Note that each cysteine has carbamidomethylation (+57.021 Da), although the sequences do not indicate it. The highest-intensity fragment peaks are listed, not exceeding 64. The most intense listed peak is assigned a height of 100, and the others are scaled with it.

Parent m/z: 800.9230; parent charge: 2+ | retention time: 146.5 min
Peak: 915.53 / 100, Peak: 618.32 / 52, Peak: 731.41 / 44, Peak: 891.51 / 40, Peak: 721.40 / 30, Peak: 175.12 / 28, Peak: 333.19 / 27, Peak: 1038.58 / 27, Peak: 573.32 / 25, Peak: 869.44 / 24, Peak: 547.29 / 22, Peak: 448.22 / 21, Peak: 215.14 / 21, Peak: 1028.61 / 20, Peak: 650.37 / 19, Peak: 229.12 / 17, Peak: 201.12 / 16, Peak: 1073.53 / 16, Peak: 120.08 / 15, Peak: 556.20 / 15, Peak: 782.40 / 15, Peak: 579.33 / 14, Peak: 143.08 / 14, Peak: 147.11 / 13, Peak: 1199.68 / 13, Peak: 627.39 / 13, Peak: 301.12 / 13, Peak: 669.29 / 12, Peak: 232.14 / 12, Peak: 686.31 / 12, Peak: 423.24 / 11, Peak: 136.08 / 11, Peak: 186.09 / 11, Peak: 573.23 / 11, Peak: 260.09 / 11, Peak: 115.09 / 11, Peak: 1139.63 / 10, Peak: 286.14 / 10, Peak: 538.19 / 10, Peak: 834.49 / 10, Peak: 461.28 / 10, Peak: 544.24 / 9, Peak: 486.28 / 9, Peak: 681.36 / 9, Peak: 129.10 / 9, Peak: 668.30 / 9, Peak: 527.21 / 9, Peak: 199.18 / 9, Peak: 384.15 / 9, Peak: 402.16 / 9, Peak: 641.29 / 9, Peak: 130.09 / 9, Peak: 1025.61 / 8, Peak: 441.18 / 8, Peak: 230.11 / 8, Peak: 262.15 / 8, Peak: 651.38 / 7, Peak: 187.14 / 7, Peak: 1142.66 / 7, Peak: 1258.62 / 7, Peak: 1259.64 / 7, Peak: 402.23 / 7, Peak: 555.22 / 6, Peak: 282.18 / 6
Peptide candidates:
#1 AASGDGNILALAVDASR 99%
Modified residues: none | Chemical formula: C66H113N21O25 | Protein's organism: Homo sapiens | Observed mass: 1599.831 Da | Order taken from the database: G4-D5, L9-A10
Peak identities: 115.09 is a2 | 143.08 is b2 | 175.12 is y1 | 230.11 is b3 | 260.09 is internal-SGD | 262.15 is y2 | 286.14 is internal-AVD | 333.19 is y3 | 384.15 is b5-H2O | 402.16 is b5 | 441.18 is b6-H2O | 448.22 is y4 | 547.29 is y5 | 555.22 is b7-H2O | 556.20 is b7-NH3 | 573.23 is b7 | 618.32 is y6 | 668.30 is b8-H2O | 669.29 is b8-NH3 | 686.31 is b8 | 731.41 is y7 | 915.53 is y9 | 1028.61 is y10 | 1142.66 is y11 | 1199.68 is y12

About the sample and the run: The biological material was derived from Homo sapiens. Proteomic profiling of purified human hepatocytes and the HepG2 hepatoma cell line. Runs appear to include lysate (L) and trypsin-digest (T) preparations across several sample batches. Experimental condition: method: Q Exactive, LC-MS/MS. The experiment used HCD for fragmentation.